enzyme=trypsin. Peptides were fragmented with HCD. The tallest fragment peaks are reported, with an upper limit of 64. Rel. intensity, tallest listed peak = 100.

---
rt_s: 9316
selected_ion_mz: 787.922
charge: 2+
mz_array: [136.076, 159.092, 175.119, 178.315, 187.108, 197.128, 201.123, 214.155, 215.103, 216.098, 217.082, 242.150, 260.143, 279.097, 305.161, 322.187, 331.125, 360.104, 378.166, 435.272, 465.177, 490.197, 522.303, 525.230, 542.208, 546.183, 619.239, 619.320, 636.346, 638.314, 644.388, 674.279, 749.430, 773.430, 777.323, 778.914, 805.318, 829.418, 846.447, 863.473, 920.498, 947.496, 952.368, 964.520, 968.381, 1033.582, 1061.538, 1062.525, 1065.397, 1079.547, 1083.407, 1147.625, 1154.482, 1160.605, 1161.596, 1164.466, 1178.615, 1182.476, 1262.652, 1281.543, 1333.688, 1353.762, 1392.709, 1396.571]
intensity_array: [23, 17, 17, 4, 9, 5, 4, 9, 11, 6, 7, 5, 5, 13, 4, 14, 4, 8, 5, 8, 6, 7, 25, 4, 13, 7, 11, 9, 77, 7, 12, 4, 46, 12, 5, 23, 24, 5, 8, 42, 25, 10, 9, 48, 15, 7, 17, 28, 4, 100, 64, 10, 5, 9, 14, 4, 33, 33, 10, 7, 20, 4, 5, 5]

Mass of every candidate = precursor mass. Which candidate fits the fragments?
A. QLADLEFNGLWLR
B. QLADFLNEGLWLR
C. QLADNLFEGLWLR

Option C, QLADNLFEGLWLR.

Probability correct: 99%
Labelled peaks: 175.12 -> y1 | 644.39 -> y5 | 773.43 -> y6 | 920.50 -> y7 | 1033.58 -> y8 | 1147.63 -> y9 | 1262.65 -> y10 | 1333.69 -> y11 | 242.15 -> b2 | 525.23 -> b5-NH3 | 638.31 -> b6-NH3 | 214.16 -> a2 | 778.91 -> prec-H2O²⁺ | 159.09 -> Imm-W
Apparently also in the isolation window: MKDDEWYDVVDTNLNSLFR (3+, m/z 787.36): 260.14 -> b2 | 322.19 -> y2 | 435.27 -> y3 | 490.20 -> b4 | 522.30 -> y4 | 619.24 -> b5 | 636.35 -> y5 | 749.43 -> y6 | 805.32 -> b6 | 863.47 -> y7 | 964.52 -> y8 | 968.38 -> b7 | 1079.55 -> y9 | 1083.41 -> b8 | 1178.62 -> y10 | 1182.48 -> b9 | 1281.54 -> b10 | 1392.71 -> y12 | 1396.57 -> b11